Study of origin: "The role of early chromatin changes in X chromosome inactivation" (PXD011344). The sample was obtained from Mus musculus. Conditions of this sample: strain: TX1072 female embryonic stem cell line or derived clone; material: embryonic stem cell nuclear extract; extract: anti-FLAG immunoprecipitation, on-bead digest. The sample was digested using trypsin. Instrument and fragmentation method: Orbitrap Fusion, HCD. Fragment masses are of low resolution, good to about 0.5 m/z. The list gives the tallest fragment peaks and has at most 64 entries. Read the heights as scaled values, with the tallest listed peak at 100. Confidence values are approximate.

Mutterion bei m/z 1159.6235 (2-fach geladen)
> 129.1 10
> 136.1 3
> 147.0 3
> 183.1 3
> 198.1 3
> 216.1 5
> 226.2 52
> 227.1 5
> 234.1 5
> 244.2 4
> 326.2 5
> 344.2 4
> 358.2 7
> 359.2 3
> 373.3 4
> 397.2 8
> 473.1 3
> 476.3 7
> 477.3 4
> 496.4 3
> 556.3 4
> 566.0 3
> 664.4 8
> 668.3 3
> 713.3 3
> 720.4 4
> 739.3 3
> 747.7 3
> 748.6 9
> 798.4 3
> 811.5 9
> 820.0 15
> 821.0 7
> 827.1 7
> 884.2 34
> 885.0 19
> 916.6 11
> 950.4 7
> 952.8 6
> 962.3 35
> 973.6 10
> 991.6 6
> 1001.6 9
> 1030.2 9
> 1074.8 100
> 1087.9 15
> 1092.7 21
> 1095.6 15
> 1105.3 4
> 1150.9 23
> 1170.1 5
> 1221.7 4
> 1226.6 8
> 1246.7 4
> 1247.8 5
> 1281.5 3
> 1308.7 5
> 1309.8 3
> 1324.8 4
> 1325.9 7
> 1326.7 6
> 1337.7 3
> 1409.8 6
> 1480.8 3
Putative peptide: GIPKPESEATSEPALFGPHILK
ID confidence: 99%
Other possibilities: nothing close
Modifications: none | Share of listed intensity explained: 44% | Residues whose order the peaks leave open: G1-I2, P3-K4, P5-E8, P13-L15, G17-H19
Identified fragments: 129.1 (y_1-H2O), 147.0 (y_1), 373.3 (y_3), 476.3 (b_5-NH3), 664.4 (y_6), 811.5 (y_7), 962.3 (y_18^2), 973.6 (b_19^2), 1030.2 (b_20^2), 1074.8 (y_20^2), 1092.7 (y_10), 1150.9 (prec-H2O^2), 1221.7 (y_11), 1226.6 (b_12), 1308.7 (y_12), 1309.8 (y_12 isotope), 1409.8 (y_13), 1480.8 (y_14)